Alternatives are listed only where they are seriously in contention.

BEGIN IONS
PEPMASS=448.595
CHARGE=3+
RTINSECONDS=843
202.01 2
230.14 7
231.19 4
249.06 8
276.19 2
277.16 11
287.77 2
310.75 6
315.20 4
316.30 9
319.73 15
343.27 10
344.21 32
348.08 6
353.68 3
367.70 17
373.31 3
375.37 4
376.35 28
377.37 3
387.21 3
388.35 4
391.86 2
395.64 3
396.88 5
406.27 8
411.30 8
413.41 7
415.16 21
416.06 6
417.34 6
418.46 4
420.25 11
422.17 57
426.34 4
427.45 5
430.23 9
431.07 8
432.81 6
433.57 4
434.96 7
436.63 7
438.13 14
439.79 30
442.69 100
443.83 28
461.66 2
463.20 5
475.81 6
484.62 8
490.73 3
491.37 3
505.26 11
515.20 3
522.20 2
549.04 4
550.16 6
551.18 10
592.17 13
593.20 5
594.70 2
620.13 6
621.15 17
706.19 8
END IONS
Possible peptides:
1) [+229.1629]-AHISNSEK[+229.1629] (confidence 0.99)
Chemical formula: C52[13C]8H100N14[15N]2O18
Share of listed intensity explained: 36%
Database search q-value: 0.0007
Organism: Mus musculus
Precursor neutral mass: 1342.763 Da
Order not shown by the fragments: A1-H2
Ions assigned:
b4^2	319.73
b5-H2O^2	367.70
y1 or b5^2	376.35
b6^2 or b2-H2O	420.25
b2	438.13
parent-H2O^3	442.69
b7^2	484.62
y2	505.26
b3	551.18
y3	592.17
y3+i	593.20
y4	706.19

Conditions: The sample was obtained from Mus musculus. Peptides were generated by digestion with trypsin. The method of fragmentation was CID. The fragment scans are low resolution (about ±0.5 m/z).